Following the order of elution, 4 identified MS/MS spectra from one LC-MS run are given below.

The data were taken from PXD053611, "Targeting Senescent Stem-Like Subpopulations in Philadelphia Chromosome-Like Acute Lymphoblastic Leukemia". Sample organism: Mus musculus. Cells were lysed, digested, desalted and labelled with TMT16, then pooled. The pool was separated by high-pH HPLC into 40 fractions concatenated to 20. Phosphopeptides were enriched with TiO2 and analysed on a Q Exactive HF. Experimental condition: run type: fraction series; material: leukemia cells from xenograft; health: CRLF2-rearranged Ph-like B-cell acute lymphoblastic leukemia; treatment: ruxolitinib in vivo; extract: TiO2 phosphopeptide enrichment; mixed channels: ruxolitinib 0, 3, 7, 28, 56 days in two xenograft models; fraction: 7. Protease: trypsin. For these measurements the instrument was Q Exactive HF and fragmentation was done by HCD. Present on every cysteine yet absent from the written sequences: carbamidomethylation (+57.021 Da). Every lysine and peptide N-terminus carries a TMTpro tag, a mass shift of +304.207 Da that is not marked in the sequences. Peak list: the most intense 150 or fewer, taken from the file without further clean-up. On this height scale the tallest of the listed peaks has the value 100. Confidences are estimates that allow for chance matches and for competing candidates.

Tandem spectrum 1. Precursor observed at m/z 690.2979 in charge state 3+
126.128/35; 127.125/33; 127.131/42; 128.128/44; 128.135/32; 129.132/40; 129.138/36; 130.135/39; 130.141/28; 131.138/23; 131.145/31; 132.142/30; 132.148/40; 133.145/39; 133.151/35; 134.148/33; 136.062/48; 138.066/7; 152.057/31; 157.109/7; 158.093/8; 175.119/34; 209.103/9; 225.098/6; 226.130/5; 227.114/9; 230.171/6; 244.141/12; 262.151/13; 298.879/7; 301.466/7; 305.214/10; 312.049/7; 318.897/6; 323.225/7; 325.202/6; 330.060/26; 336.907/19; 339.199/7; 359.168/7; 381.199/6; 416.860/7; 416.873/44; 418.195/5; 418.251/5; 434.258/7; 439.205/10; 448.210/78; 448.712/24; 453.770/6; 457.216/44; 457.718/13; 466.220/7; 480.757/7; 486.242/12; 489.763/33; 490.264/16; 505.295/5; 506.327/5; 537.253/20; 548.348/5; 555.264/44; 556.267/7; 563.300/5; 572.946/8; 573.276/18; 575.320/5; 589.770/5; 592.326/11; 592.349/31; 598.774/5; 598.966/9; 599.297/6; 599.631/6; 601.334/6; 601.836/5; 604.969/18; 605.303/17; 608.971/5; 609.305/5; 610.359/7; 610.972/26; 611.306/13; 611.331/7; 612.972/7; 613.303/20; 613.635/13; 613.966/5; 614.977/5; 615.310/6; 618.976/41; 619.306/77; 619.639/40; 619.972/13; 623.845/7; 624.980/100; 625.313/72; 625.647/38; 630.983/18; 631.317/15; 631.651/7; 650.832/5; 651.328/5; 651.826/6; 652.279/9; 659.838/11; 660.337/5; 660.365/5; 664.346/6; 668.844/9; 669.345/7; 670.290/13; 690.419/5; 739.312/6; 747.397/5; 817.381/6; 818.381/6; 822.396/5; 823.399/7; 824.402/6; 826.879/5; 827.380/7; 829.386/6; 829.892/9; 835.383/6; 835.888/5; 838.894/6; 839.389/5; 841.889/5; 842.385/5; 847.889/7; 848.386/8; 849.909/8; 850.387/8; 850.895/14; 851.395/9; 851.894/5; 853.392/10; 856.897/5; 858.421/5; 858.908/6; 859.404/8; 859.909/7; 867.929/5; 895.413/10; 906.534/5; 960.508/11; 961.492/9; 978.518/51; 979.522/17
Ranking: {"SRESVDS[+79.9663]RDS[+79.9663]SHSR": "fairly confident", "SRESVDS[+79.9663]RDSSHS[+79.9663]R": "doubtful"}
Peak labels (top candidate): 978.52 b(6) | 128.13 reporter | 555.26 y(5)-H3PO4 | 127.13 reporter | 132.15 reporter | 129.13 reporter | 133.15 reporter | 130.14 reporter | 129.14 reporter | 133.15 reporter | 126.13 reporter | 175.12 y(1) | 489.76 b(6)^2+ | 127.13 reporter | 134.15 reporter | 128.14 reporter | 131.15 reporter | 132.14 reporter | 130.14 reporter | 131.14 reporter | 979.52 b(6) iso1 | 490.26 b(6)^2+ iso1 | 670.29 y(6)-H3PO4 | 262.15 y(2) | 244.14 y(2)-H2O | 486.24 y(4) | 659.84 b(9)-H3PO4^2+ | 960.51 b(6)-H2O | 305.21 intact tag | 961.49 b(6)-NH3 | 158.09 y(1)-NH3 | 157.11 y(1)-H2O | 339.20 b(3)^2+ | 480.76 b(6)-H2O^2+ | 556.27 y(5)-H3PO4 iso1 | 381.20 y(3)-H2O | 548.35 b(2) | 660.37 b(3)-NH3 | 660.34 b(9)-H3PO4^2+ iso1 | 747.40 b(4)-NH3

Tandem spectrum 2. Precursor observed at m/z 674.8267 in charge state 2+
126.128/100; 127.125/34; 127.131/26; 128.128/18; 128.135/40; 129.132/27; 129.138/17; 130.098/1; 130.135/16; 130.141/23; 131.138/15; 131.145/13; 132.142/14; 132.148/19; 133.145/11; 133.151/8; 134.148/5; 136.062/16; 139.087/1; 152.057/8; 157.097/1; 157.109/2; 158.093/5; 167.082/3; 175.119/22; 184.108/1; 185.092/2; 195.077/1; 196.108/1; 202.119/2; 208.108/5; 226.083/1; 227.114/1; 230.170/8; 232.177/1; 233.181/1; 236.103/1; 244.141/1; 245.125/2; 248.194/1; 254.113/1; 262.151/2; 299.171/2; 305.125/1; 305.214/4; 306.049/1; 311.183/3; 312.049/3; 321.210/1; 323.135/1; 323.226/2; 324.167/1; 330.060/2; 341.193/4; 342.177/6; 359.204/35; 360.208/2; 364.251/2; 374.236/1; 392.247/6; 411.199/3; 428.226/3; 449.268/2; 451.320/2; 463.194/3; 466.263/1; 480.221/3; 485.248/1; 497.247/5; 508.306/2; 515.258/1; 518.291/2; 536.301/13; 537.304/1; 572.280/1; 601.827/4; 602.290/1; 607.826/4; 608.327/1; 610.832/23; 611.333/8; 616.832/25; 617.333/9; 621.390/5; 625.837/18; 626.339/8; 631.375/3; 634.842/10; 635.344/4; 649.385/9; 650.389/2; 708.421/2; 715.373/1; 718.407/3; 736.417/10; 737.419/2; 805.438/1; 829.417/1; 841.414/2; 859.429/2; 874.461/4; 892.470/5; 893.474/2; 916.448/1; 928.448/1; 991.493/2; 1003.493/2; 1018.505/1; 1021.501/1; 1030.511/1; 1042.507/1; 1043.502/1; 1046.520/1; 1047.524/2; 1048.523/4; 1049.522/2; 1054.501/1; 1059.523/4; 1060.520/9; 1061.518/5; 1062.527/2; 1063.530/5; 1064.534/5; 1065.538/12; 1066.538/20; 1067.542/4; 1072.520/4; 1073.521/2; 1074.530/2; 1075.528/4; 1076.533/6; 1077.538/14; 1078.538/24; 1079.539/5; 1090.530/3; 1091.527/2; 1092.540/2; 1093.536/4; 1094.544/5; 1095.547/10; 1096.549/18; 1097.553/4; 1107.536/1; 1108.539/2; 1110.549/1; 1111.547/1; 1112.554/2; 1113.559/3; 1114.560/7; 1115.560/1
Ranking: {"SGSISSS[+79.9663]PSR": "fairly confident"}
Peak labels: 126.13 reporter | 128.14 reporter | 359.20 y(3) | 127.13 reporter | 129.13 reporter | 127.13 reporter | 130.14 reporter | 175.12 y(1) | 132.15 reporter | 128.13 reporter | 625.84 parent-H3PO4^2+ | 129.14 reporter | 130.14 reporter | 131.14 reporter | 132.14 reporter | 536.30 b(3) | 131.15 reporter | 133.15 reporter | 736.42 b(5) | 649.39 b(4) | 133.15 reporter | 626.34 parent-H3PO4^2+ iso1 | 392.25 b(1) | 342.18 y(3)-NH3 | 892.47 b(7)-H3PO4 | 134.15 reporter | 621.39 a(4) | 158.09 y(1)-NH3 | 305.21 intact tag | 341.19 y(3)-H2O | 428.23 y(4)-H3PO4 | 631.38 b(4)-H2O | 718.41 b(5)-H2O | 360.21 y(3) iso1 | 518.29 b(3)-H2O | 737.42 b(5) iso1 | 449.27 b(2) | 650.39 b(4) iso1 | 157.11 y(1)-H2O | 859.43 y(9)-H3PO4 | 708.42 a(5) | 893.47 b(7)-H3PO4 iso1 | 508.31 a(3) | 364.25 a(1) | 262.15 y(2) | 245.13 y(2)-NH3 | 805.44 b(6)-H2O | 515.26 y(5)-H3PO4 | 244.14 y(2)-H2O | 602.29 y(6)-H3PO4 | 715.37 y(7)-H3PO4 | 537.30 b(3) iso1

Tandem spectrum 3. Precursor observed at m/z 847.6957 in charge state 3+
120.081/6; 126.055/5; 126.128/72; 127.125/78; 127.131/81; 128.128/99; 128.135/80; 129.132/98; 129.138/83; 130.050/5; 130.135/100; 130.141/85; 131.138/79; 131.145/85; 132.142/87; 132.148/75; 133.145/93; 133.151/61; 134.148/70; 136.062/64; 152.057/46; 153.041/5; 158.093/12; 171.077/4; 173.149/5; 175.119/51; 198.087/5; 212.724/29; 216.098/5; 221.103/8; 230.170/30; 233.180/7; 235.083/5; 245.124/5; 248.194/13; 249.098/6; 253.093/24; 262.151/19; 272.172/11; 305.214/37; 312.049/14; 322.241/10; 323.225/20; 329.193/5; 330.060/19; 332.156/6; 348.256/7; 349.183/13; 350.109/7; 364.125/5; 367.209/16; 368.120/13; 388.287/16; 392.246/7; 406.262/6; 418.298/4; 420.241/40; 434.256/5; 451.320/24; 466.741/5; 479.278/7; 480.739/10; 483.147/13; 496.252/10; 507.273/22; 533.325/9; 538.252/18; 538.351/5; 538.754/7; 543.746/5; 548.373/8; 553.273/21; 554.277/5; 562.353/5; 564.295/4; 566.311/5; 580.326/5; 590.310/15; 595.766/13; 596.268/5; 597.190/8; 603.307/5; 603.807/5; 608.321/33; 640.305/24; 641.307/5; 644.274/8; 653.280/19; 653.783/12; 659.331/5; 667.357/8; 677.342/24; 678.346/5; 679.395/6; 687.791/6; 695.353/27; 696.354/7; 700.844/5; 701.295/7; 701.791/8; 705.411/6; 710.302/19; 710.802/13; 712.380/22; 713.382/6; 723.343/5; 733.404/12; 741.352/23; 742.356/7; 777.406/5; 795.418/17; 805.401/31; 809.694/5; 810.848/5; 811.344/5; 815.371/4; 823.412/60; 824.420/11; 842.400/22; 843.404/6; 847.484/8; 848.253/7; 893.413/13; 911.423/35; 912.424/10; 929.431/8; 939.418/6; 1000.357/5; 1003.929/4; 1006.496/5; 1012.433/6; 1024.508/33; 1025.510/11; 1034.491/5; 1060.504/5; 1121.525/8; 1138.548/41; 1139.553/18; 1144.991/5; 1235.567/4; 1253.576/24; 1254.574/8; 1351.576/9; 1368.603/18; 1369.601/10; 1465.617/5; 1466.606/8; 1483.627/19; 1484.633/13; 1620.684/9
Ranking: {"DSTSQHDDDNIS[+79.9663]TTSGFSSR": "fairly confident"}
Peak labels: 130.14 reporter | 128.13 reporter | 129.13 reporter | 133.15 reporter | 132.14 reporter | 130.14 reporter | 131.15 reporter | 129.14 reporter | 127.13 reporter | 128.14 reporter | 131.14 reporter | 127.13 reporter | 132.15 reporter | 126.13 reporter | 134.15 reporter | 133.15 reporter | 823.41 b(5) | 175.12 y(1) | 1138.55 y(11)-H3PO4 | 420.24 b(1) | 305.21 intact tag | 911.42 y(9)-H3PO4 | 608.32 b(3) | 1024.51 y(10)-H3PO4 | 805.40 b(5)-H2O | 695.35 b(4) | 640.31 y(6) | 677.34 b(4)-H2O | 253.09 int(HD) | 1253.58 y(12)-H3PO4 | 741.35 y(7) | 507.27 b(2) | 842.40 y(8) | 553.27 y(5) | 1483.63 y(14)-H3PO4 | 653.28 b(9)^2+ | 262.15 y(2) | 710.30 b(10)^2+ | 538.25 b(7)^2+ | 1139.55 y(11)-H3PO4 iso1 | 1368.60 y(13)-H3PO4 | 795.42 a(5) | 590.31 b(3)-H2O | 710.80 b(10)^2+ iso1 | 595.77 b(8)^2+ | 349.18 y(3) | 368.12 int(HDD) | 1484.63 y(14)-H3PO4 iso1 | 483.15 int(HDDD) | 653.78 b(9)^2+ iso1 | 158.09 y(1)-NH3 | 1025.51 y(10)-H3PO4 iso1 | 824.42 b(5) iso1 | 480.74 b(6)^2+ | 912.42 y(9)-H3PO4 iso1 | 496.25 y(4) | 1369.60 y(13)-H3PO4 iso1 | 1620.68 y(15)-H3PO4 | 644.27 b(9)-H2O^2+ | 1254.57 y(12)-H3PO4 iso1 | 701.79 b(10)-NH3^2+ | 667.36 a(4) | 701.30 b(10)-H2O^2+ | 392.25 a(1) | 742.36 y(7) iso1 | 696.35 b(4) iso1 | 538.75 b(7)^2+ iso1 | 479.28 a(2) | 332.16 y(3)-NH3 | 843.40 y(8) iso1 | 120.08 F immonium | 1012.43 y(19)-H3PO4^2+ | 198.09 int(SQ-H2O) | 641.31 y(6) iso1 | 216.10 int(SQ) | 245.12 y(2)-NH3 | 811.34 y(15)-H3PO4^2+ iso1 | 723.34 y(7)-H2O | 810.85 y(15)-H3PO4^2+ | 678.35 b(4)-H2O iso1 | 596.27 b(8)^2+ iso1 | 554.28 y(5) iso1 | 580.33 a(3)

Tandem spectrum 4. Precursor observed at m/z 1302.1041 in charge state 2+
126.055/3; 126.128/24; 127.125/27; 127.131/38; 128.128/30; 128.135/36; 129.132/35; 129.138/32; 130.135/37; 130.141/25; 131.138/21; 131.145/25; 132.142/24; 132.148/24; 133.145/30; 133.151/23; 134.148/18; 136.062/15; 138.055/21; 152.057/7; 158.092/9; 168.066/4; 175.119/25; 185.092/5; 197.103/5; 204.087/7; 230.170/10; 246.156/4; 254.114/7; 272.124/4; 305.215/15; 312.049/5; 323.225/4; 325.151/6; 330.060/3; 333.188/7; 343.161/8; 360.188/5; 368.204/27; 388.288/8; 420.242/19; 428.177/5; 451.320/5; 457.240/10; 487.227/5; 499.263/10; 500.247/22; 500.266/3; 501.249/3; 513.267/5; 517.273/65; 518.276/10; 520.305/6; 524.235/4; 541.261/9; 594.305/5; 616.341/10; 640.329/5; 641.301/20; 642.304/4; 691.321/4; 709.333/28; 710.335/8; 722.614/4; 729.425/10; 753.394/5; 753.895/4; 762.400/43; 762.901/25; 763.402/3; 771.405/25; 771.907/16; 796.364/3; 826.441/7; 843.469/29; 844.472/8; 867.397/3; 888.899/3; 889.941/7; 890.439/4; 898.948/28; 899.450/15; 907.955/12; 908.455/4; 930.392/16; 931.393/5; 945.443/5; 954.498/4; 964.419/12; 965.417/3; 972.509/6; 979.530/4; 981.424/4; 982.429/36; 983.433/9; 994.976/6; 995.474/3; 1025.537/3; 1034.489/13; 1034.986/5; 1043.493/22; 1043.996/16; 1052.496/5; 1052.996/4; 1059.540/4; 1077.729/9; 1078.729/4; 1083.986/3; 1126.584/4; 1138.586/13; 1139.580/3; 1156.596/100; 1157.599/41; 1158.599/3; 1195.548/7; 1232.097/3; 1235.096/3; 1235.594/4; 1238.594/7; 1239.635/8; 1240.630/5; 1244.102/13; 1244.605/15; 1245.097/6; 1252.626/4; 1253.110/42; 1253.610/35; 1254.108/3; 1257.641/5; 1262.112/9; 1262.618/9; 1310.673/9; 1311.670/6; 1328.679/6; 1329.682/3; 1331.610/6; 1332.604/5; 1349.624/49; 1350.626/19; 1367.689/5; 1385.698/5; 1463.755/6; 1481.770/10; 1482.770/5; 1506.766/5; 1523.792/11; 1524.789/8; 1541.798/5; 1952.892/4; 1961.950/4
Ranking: {"DSSDSADGRAT[+79.9663]PSENLVPSSAR": "confident"}
Peak labels: 1156.60 y(11) | 517.27 y(5) | 1349.62 b(11)-H3PO4 | 762.40 y(15)-H3PO4^2+ | 1253.11 parent-H3PO4^2+ | 1157.60 y(11) iso1 | 127.13 reporter | 130.14 reporter | 128.14 reporter | 982.43 b(7) | 129.13 reporter | 1253.61 parent-H3PO4^2+ iso1 | 129.14 reporter | 128.13 reporter | 133.15 reporter | 843.47 y(8) | 709.33 b(4) | 898.95 y(18)-H3PO4^2+ | 127.13 reporter | 131.15 reporter | 175.12 y(1) | 762.90 y(15)-H3PO4^2+ iso1 | 130.14 reporter | 126.13 reporter | 132.15 reporter | 132.14 reporter | 133.15 reporter | 500.25 y(5)-NH3 | 131.14 reporter | 420.24 b(1) | 1350.63 b(11)-H3PO4 iso1 | 134.15 reporter | 305.22 intact tag | 899.45 y(18)-H3PO4^2+ iso1 | 1138.59 y(11)-H2O | 964.42 b(7)-H2O | 1523.79 y(15)-H3PO4 | 499.26 y(5)-H2O | 616.34 y(6) | 729.43 y(7) | 518.28 y(5) iso1 | 1310.67 y(13)-H3PO4 | 983.43 b(7) iso1 | 158.09 y(1)-NH3 | 541.26 int(PSENL) | 844.47 y(8) iso1 | 710.34 b(4) iso1 | 1239.64 y(12)-H3PO4 | 1524.79 y(15)-H3PO4 iso1 | 343.16 int(PSSA) | 254.11 int(PSS-H2O) | 1195.55 b(9) | 333.19 y(3) | 826.44 y(8)-NH3 | 1311.67 y(13)-H3PO4 iso1 | 972.51 y(9) | 994.98 b(17)-H3PO4^2+ | 640.33 int(PSENLV) | 594.31 b(3) | 428.18 int(PSEN) | 1240.63 y(12)-H3PO4 iso1 | 185.09 int(PS) | 945.44 b(16)-H3PO4^2+ | 954.50 y(9)-H2O | 691.32 b(4)-H2O | 246.16 y(2) | 1059.54 y(10) | 272.12 int(PSS) | 1139.58 y(11)-H2O iso1 | 995.47 b(17)-H3PO4^2+ iso1 | 1254.11 parent-H3PO4^2+ iso2 | 867.40 b(6) | 501.25 y(5)-NH3 iso1 | 1158.60 y(11) iso2 | 763.40 y(15)-H3PO4^2+ iso2 | 965.42 b(7)-H2O iso1 | 888.90 b(15)-H3PO4^2+ | 1083.99 b(18)-NH3^2+ | 796.36 b(5) | 500.27 y(5)-H2O iso1